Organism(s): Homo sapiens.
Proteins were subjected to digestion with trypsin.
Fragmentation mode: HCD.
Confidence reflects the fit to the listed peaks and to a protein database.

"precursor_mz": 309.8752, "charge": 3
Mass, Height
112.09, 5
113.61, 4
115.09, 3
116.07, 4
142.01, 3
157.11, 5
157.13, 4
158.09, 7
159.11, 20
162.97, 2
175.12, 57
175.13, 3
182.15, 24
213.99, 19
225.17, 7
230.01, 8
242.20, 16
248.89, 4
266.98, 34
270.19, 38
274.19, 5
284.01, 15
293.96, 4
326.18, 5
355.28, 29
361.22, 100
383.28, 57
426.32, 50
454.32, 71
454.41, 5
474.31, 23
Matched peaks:
| m/z | ion |
|---|---|
| 175.12 | y1 +R |
| 274.19 | y2 +V |
| 361.22 | y3 +S |
| 474.31 | y4 +L |
| 270.19 | b2 +RL |
| 383.28 | b3 +I |
| 454.32 | b4 +A |
| 157.11 | y1-H2O |
| 158.09 | y1-NH3 |
| 242.20 | a2 |
| 355.28 | a3 |
| 426.32 | a4 |
| 112.09 | Imm-R-NH3 |
Assignment: RLIALSVR
Posterior probability: 0.99
Mods: none
Molecular formula: C41H78N14O10
Calculated mass: 926.6025 Da
Intensity explained: 73%
Backbone bonds with an ion: 6 of 7
Source protein: Major facilitator superfamily domain-containing protein 8 (MFSD8, Q8NHS3)
Location: 505-512
Organism: Homo sapiens
Measured neutral mass: 926.604 Da